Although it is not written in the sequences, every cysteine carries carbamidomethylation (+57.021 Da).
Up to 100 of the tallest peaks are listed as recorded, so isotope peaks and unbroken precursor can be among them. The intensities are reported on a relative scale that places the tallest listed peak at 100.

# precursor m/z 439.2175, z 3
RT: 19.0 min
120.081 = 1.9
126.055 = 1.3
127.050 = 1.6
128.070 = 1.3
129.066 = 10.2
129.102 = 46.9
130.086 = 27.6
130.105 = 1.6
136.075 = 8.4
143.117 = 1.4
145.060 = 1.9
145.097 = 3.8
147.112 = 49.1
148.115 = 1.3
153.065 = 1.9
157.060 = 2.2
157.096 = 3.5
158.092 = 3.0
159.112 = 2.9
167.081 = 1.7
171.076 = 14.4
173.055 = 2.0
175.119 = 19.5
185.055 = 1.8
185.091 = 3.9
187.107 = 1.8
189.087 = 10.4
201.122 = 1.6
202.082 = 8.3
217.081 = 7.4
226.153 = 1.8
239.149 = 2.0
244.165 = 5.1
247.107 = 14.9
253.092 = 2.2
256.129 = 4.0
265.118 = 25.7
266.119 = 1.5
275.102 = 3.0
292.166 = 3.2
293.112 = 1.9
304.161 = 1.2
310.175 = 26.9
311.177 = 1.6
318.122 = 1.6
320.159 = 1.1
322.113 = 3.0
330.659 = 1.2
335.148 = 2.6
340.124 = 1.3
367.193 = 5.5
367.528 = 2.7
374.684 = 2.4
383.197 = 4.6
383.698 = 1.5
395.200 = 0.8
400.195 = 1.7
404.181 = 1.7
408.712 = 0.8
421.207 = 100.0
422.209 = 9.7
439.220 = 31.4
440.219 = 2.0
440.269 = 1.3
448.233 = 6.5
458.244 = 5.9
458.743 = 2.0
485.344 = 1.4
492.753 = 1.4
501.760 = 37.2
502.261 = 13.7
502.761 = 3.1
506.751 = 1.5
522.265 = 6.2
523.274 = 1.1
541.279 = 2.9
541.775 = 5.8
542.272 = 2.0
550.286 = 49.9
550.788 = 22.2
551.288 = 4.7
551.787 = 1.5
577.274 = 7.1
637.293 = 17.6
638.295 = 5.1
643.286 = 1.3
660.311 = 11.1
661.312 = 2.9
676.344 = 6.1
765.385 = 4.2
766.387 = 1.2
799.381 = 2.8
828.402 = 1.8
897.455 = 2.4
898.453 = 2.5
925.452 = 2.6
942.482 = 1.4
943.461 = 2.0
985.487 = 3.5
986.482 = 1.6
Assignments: 158.09 y1-17, 175.12 y1, 189.09 a2, 217.08 b2, 304.16 y2, 320.16 b6-17^2, 330.66 y5^2, 367.19 y9^3, 367.53 y9^3 isotope, 400.20 y6-17^2, 408.71 y6^2, 439.22 precursor^3, 458.24 y7^2, 458.74 y7^2 isotope, 492.75 y8-18^2, 501.76 y8^2, 502.26 y8^2 isotope, 502.76 y8^2 2nd isotope, 506.75 b9^2, 541.28 y9-18^2, 541.78 y9-17^2, 542.27 y9-17^2 isotope, 550.29 y9^2, 550.79 y9^2 isotope, 551.29 y9^2 2nd isotope, 551.79 y9^2 3rd isotope, 643.29 y5-17, 660.31 y5, 661.31 y5 isotope, 799.38 y6-17, 898.45 y7-17, 985.49 y8-17, 986.48 y8-17 isotope
Likeliest peptide: TDPSVRPMQER
Estimated confidence: near certain
Mods: none
Formula: C53H90N18O19S
Share of listed intensity explained: 35%
Backbone bonds with an ion: 7 of 10
Protein: OCIA domain-containing protein 1 (Ociad1, Q9CRD0)
Protein positions: 220-230
Protein's organism: Mus musculus
Neutral mass: 1314.631 Da

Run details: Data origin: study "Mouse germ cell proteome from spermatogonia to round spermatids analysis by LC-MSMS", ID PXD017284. The sample comes from Mus musculus. Conditions of this sample: material: male germ cells; time: round spermatids; fraction: fraction 1. Protease: trypsin. Recorded with HCD fragmentation (instrument: Q Exactive HF).